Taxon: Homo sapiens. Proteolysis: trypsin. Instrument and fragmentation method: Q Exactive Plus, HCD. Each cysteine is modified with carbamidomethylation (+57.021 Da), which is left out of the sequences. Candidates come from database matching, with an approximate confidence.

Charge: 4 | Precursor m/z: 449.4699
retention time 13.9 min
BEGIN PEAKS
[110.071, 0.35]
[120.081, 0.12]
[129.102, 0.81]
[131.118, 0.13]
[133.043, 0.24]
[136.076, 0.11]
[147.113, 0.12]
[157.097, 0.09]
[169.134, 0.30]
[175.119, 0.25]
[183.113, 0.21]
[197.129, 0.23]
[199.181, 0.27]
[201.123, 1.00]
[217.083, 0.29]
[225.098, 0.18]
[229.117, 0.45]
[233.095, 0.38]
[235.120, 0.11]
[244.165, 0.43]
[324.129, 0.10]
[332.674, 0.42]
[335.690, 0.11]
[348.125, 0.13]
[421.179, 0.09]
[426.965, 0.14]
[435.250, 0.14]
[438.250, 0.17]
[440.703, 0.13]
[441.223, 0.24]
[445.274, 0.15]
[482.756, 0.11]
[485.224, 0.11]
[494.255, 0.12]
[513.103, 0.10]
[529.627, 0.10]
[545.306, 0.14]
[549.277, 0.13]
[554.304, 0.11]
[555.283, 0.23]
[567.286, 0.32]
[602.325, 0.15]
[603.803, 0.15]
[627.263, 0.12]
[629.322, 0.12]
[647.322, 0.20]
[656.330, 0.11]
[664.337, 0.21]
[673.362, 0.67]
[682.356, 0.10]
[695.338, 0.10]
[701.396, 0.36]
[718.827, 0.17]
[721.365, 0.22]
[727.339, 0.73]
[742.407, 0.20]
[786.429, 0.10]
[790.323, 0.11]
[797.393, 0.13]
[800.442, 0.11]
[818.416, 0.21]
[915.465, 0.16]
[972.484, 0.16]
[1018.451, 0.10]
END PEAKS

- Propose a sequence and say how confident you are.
  * LDLCSPHGPPGPEGHPK: firm, 99%

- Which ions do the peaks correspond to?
  147.113,y1
244.165,y2
438.250,y4
567.286,y5
664.337,y6
332.674,y6(2+)
721.365,y7
818.416,y8
915.465,y9
972.484,y10
555.283,y11(2+)
603.803,y12(2+)
647.322,y13(2+)
727.339,y14(2+)
485.224,y14(3+)
229.117,b2
440.703,b8(2+)
129.102,y1-H2O
549.277,y5-H2O
718.827,y14-NH3(2+)
201.123,a2
235.120,int(PH)
324.129,int(EGH)
421.179,int(PEGH)
110.071,Imm-H
133.043,Imm-C(cam)